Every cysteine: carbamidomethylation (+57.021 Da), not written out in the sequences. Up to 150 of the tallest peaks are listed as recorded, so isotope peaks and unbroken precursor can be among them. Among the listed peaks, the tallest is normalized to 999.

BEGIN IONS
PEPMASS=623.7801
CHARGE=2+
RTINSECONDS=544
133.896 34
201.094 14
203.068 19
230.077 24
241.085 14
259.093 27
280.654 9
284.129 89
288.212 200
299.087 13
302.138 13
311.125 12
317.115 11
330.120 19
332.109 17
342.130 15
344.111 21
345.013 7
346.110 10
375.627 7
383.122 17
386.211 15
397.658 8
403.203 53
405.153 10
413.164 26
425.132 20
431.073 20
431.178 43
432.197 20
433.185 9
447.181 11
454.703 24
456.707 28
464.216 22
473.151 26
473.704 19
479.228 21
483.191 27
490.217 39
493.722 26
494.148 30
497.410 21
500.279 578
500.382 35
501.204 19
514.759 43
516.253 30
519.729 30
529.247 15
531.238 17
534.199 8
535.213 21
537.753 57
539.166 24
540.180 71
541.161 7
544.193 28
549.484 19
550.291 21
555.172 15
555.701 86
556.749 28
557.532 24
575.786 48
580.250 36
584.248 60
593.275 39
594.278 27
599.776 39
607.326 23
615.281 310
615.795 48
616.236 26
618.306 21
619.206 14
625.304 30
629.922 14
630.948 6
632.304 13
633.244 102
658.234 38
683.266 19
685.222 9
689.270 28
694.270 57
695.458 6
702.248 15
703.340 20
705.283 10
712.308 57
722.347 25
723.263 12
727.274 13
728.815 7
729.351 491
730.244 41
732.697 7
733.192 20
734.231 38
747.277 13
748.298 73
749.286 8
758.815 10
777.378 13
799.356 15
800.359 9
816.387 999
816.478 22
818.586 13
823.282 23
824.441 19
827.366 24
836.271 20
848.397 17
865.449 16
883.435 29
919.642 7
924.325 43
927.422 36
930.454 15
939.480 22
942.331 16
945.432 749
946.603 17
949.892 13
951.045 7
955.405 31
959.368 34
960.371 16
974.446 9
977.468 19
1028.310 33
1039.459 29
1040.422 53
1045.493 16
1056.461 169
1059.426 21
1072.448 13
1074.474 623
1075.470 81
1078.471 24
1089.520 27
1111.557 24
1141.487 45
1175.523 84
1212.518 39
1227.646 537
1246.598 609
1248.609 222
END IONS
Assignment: ATEESDNPDLR (prob. 99%)
Matched intensity: 48% | Cleavages seen: 9 of 10 | Protein: Beta-adaptin protein C (AM587_10008994, W2P8X7) | Residues: 525-535 | Organism: Phytophthora nicotianae | Precursor neutral mass: 1245.546 Da
Labelled peaks: 500.279 is y4; 729.351 is y6; 816.387 is y7; 945.432 is y8; 1074.474 is y9; 1175.523 is y10; 302.138 is b3; 431.178 is b4; 633.244 is b6; 747.277 is b7; 959.368 is b9; 1072.448 is b10; 386.211 is y3-NH3; 799.356 is y7-NH3; 927.422 is y8-H2O; 464.216 is y8-H2O^2; 1056.461 is y9-H2O; 284.129 is b3-H2O; 413.164 is b4-H2O; 942.331 is b9-NH3; 203.068 is internal SD; 230.077 is internal DN; 241.085 is internal EE-H2O; 259.093 is internal EE; 332.109 is internal ESD; 800.359 is y7-NH3+i; 960.371 is b9+i; 1075.470 is y9+i

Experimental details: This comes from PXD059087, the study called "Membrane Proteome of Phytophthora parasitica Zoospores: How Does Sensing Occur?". The sample analysed here came from Phytophthora nicotianae. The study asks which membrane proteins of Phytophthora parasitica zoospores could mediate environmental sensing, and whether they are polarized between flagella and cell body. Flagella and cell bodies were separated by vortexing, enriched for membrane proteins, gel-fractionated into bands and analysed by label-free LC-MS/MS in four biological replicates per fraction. The proteins underwent trypsin digestion. MS instrument: timsTOF Pro.